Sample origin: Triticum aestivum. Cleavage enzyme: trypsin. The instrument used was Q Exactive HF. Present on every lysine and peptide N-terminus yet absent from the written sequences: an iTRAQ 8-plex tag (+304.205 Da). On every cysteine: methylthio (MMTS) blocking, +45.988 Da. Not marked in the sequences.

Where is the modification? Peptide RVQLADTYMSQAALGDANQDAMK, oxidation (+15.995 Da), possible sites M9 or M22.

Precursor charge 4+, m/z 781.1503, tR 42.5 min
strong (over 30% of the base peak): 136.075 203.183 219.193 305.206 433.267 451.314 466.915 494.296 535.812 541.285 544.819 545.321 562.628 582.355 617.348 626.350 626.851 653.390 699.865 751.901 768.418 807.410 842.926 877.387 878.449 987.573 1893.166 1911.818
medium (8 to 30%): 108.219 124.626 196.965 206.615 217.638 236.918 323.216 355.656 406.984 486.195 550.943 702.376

With the modification at M9, the peptide reads RVQLADTYM(ox)SQAALGDANQDAMK. What is seen for y2 at 582.355, y3 at 653.390 and b13++ at 878.449 fits M9 and does not fit M22.

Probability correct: 0.99
Peaks accounted for:
451.31  y1
582.36  y2
653.39  y3
768.42  y4
541.29  y7++
987.57  b6
494.30  b6++
544.82  b7++
626.35  b8++
699.87  b9++
807.41  b11++
842.93  b12++
878.45  b13++
535.81  b7-H2O++
617.35  b8-H2O++
136.08  Y immonium
545.32  b7++ isotope
626.85  b8++ isotope